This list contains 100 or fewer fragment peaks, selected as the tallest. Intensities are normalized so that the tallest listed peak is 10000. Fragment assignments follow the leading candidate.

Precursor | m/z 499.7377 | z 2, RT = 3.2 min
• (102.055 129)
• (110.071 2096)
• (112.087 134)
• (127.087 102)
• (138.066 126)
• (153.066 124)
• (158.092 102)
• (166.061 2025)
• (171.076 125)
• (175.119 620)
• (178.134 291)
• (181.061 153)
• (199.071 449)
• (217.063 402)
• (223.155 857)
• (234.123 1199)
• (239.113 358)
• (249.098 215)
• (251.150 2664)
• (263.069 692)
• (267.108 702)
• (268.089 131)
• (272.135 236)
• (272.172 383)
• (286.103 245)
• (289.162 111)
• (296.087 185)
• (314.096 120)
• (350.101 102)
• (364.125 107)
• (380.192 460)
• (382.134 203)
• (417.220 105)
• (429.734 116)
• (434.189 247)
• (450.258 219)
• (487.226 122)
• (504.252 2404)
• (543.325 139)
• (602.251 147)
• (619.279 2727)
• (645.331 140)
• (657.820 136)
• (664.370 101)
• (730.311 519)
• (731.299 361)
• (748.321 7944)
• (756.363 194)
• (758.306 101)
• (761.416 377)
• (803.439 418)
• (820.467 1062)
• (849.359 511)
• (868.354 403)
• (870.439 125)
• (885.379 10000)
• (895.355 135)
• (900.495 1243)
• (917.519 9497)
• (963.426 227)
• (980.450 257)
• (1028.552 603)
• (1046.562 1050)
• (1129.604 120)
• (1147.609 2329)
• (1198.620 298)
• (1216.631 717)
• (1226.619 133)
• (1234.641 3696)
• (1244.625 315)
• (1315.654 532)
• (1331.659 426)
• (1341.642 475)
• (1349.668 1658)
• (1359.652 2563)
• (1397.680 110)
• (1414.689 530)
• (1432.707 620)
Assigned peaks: [(885.38, "y7"), (748.32, "y6"), (619.28, "y5"), (251.15, "b2"), (504.25, "y4"), (110.07, "Imm-H"), (223.16, "a2"), (267.11, "int HE"), (175.12, "y1"), (730.31, "y6-H2O"), (380.19, "b3"), (868.35, "y7-NH3"), (731.30, "y6-NH3"), (239.11, "int HE-CO"), (434.19, "y7-H2O++"), (249.10, "int HE-H2O"), (382.13, "int HED"), (602.25, "y5-NH3"), (112.09, "Imm-R-NH3"), (102.06, "Imm-E"), (487.23, "y4-NH3"), (364.13, "int HED-H2O"), (417.22, "y3"), (158.09, "y1-NH3")]
Leading candidate: LHEDSNQR
How sure: 0.70
Observed mass: 997.461 Da

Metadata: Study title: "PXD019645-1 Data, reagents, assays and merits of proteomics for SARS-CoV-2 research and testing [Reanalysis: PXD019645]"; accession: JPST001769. Proteolytic enzyme: trypsin. Data were collected on Orbitrap Fusion Lumos.